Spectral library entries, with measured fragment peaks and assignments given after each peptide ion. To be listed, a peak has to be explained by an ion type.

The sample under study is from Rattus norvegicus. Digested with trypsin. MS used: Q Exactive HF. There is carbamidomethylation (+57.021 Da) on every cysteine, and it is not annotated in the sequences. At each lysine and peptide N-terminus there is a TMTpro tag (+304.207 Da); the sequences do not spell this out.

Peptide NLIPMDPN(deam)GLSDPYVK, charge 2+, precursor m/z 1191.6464
305.214   42 = cleaved tag
344.127   27 = internal PMD
419.257   250 = b1
451.320   251 = y1
504.346   141 = a2
532.341   650 = b2
550.388   113 = y2
585.251   105 = internal PN(deam)GLSD
617.430   176 = a3
628.398   24 = b3-NH3
645.425   966 = b3
713.451   31 = y3
810.504   1000 = y4
873.518   48 = b5
925.531   65 = y5
988.545   351 = b6
1012.563   74 = y6
1125.648   24 = y7
1182.669   232 = y8
1200.624   55 = b8
1297.696   60 = y9
1376.737   43 = y10-H2O
1394.748   410 = y10
1509.778   23 = y11
1572.789   43 = b12
1719.857   21 = y13-H2O
1737.868   161 = y13
2382.286   79 = precursor
Chance of being right: 99%

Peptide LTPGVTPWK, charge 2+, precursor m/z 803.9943
159.092   71 = W immonium
305.214   224 = cleaved tag
390.304   145 = a1
418.299   468 = b1
451.320   357 = y1
519.346   535 = b2
637.400   79 = y2
673.421   103 = b4
734.452   1000 = y3
744.494   102 = a5
772.490   198 = b5
835.500   319 = y4
873.537   278 = b6
991.592   59 = y6
1088.644   533 = y7
1189.691   135 = y8
1606.981   840 = precursor
Chance of being right: 99%